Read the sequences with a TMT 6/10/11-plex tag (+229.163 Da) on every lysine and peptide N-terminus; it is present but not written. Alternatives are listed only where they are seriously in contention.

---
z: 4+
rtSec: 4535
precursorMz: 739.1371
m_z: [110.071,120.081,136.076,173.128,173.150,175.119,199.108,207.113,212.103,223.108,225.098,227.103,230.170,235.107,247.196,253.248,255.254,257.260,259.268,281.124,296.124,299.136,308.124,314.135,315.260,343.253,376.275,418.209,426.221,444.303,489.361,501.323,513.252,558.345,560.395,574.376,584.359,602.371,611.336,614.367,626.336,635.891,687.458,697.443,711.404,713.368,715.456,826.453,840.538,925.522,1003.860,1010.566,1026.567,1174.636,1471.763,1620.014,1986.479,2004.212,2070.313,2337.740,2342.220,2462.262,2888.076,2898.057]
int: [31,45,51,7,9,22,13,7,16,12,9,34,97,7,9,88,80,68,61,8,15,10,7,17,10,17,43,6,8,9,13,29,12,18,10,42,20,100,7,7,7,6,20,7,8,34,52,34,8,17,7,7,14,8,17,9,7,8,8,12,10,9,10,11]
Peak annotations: {"175.119": "y1 +R", "426.221": "y3 +HN", "513.252": "y4 +S", "626.336": "y5 +L", "713.368": "y6 +S", "826.453": "y7 +L", "925.522": "y8 +V", "1026.567": "y9 +T", "1471.763": "y13", "343.253": "b1 +L", "444.303": "b2 +T", "501.323": "b3 +G", "602.371": "b4 +T", "715.456": "b5 +I", "584.359": "b4-H2O", "697.443": "b5-H2O", "1010.566": "b8-H2O", "315.260": "a1", "574.376": "a4", "687.458": "a5", "281.124": "int. PNS-H2O", "296.124": "int. PES-H2O", "299.136": "int. PNS", "308.124": "int. SYG", "314.135": "int. PES", "110.071": "imm H", "120.081": "imm F", "136.076": "imm Y", "230.170": "tag ion"}
Best match: LTGTIPESYGSFPNSFTVLSLSHNR (confident)
Chemical formula: C130[13C]4H206N33[15N]O41
Calculated monoisotopic mass: 2952.5184 Da
Intensity explained: 54%
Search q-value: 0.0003
From protein: Leucine-rich repeat-containing N-terminal plant-type domain-containing protein (KIW84_072468, A0A9D4VMD1)
Stretches of unproven order: P6-F12, P13-F16, H23-N24

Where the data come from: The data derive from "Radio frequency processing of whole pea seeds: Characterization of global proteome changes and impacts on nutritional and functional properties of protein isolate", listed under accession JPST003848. The biological material was derived from Lathyrus oleraceus subsp. oleraceus. Peptides were produced with trypsin as the protease. The experiment used Q Exactive as its mass spectrometer.